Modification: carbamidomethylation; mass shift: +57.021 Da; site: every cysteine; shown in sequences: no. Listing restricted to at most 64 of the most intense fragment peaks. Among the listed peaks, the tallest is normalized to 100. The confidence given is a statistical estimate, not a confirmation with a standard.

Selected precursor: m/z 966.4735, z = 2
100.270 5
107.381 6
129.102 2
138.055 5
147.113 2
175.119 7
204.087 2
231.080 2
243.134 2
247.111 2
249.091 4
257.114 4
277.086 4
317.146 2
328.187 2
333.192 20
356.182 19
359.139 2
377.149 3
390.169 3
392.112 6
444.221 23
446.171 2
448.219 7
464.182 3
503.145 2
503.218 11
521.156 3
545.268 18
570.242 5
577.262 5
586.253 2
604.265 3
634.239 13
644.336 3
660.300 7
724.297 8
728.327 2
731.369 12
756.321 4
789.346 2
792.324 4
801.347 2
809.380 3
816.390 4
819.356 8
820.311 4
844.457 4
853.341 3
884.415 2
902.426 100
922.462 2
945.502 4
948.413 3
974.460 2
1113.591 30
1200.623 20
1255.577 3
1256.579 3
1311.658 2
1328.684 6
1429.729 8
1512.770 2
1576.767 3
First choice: [Formyl]-DIVM[Oxidation]TQSPATLSVTPGDR
Posterior probability: 0.85
Alternative assignments: none of these - 0.15
Mods: formylation on the N-terminus and oxidation on M4 | Elemental formula: C80H134N22O31S | Calculated monoisotopic mass: 1930.9306 Da | Precursor error: +1.0 ppm | Bond coverage: 13 of 17 | Neutral mass: 1930.932 Da | Order taken from the database: D1-I2, P8-A9, P15-D17
Peak annotations: 175.12 is y1, 444.22 is y4, 545.27 is y5, 644.34 is y6, 731.37 is y7, 844.46 is y8, 945.50 is y9, 1113.59 is y11, 1200.62 is y12, 1328.68 is y13, 1429.73 is y14, 1576.77 is y15, 257.11 is b2, 356.18 is b3, 503.22 is b4, 604.27 is b5, 819.36 is b7, 1311.66 is y13-17, 1512.77 is y15-64, 586.25 is b5-18, 801.35 is b7-18, 328.19 is a3, 231.08 is internal M[Oxidation]T-18, 247.11 is internal VM[Oxidation], 249.09 is internal M[Oxidation]T, 317.15 is internal TQS, 359.14 is internal M[Oxidation]TQ-18, 377.15 is internal M[Oxidation]TQ, 464.18 is internal M[Oxidation]TQS

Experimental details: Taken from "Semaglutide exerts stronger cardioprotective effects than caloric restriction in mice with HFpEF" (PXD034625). Origin (species): Mus musculus. Conditions of this sample: material: blood plasma. Proteins were subjected to digestion with trypsin. The peptide ions were fragmented by HCD.